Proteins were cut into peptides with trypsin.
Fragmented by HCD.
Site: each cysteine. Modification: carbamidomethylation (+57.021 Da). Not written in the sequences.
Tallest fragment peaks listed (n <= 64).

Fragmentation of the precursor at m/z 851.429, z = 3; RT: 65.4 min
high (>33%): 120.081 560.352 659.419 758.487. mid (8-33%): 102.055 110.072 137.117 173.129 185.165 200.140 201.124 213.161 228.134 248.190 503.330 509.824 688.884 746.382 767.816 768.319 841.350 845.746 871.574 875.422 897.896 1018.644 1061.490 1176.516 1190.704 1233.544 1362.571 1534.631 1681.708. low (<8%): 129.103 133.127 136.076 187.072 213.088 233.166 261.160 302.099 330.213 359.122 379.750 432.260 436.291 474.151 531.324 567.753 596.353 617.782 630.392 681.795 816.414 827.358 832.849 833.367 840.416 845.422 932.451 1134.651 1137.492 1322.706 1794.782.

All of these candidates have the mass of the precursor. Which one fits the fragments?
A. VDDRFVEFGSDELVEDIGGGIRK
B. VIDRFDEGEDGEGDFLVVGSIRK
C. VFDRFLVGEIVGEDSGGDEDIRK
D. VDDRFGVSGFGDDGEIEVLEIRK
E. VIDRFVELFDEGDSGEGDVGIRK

Which one? B, VIDRFDEGEDGEGDFLVVGSIRK.

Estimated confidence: 99%
Identified fragments: 659.419 = y6, 758.487 = y7, 560.352 = y5, 120.081 = immonium F, 1534.631 = b14, 871.574 = y8, 768.319 = b14++ iso1, 767.816 = b14++, 1176.516 = b10, 1061.490 = b9, 875.422 = b7, 746.382 = b6, 1681.708 = b15, 841.350 = b15++, 185.165 = a2, 1190.704 = y11, 509.824 = y9++, 173.129 = int(SI-CO), 1018.644 = y9, 102.055 = immonium E, 845.746 = precursor-NH3+++, 1362.571 = b12, 201.124 = int(SI), 1233.544 = b11, 897.896 = b16++, 688.884 = y13++, 213.161 = b2, 200.140 = y3-NH3++, 503.330 = y4, 681.795 = b12++, 845.422 = precursor-H2O+++, 129.103 = y1-H2O, 1794.782 = b16, 436.291 = y8++, 302.099 = int(DEG), 932.451 = b8, 359.122 = int(GEDG), 187.072 = int(EG), 379.750 = y7++, 832.849 = b15-NH3++, 261.160 = int(FL), 330.213 = y6++, 233.166 = int(FL-CO)